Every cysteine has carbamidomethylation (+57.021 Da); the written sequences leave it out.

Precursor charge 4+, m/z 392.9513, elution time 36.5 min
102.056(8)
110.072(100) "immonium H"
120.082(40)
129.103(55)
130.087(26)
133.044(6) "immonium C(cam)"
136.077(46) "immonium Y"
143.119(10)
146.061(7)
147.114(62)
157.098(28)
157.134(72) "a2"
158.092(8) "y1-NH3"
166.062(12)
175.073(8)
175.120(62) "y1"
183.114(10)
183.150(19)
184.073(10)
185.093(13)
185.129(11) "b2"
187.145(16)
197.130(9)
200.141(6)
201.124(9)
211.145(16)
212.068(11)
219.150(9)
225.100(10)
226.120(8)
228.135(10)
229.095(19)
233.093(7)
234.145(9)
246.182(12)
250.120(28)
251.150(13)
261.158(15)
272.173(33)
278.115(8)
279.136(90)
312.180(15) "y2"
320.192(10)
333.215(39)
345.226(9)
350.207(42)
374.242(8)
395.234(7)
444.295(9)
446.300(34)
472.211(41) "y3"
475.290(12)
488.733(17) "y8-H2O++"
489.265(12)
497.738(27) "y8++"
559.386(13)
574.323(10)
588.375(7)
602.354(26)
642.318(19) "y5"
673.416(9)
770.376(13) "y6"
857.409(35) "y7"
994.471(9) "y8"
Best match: ALNYIHSQGICHR
Conf.: confident, 99%
Modified residues: only the fixed ones; Chemical formula: C67H105N23O19S; Calculated mass: 1567.7678 Da; Error: +5.3 ppm; Explained intensity: 35%; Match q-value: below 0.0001; Observed mass: 1567.776 Da; Order taken from the database: A1-L2, N3-I5, G9-I10

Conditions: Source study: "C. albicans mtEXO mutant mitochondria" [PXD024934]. Sample from Candida albicans. Sample conditions: material: isolated mitochondria; extract: FASP trypsin digest. The digestion used trypsin. Recorded with HCD fragmentation (instrument: LTQ Orbitrap Elite).